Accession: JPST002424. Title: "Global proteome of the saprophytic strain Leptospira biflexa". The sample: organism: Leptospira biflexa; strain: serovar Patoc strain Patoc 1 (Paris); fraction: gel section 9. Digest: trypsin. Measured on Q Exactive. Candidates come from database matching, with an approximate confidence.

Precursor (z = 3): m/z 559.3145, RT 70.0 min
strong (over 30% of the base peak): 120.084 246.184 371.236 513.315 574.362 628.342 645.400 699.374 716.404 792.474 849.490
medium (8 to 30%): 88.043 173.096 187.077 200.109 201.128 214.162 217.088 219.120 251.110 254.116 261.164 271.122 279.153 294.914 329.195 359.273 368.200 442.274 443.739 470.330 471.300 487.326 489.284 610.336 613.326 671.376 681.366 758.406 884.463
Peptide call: KLEAADAQGFASQLVK
Match confidence: very strong
Theoretical neutral mass: 1674.8941 Da | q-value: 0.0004 | Order not fixed by the main ion series: K1-E3, V15-K16
Peak labels: {"y6": 645.40, "b6": 628.34, "y8": 849.49, "b7": 699.37, "y5": 574.36, "y7": 792.47, "b3": 371.24, "Imm-F": 120.08, "b5": 513.32, "y2": 246.18, "a7": 671.38, "y3": 359.27, "internal AQ": 200.11, "internal AD": 187.08, "Imm-D": 88.04, "y9++": 489.28, "b4": 442.27, "y4": 487.33, "b9": 884.46, "internal FA": 219.12, "b6-H2O": 610.34, "b7-H2O": 681.37}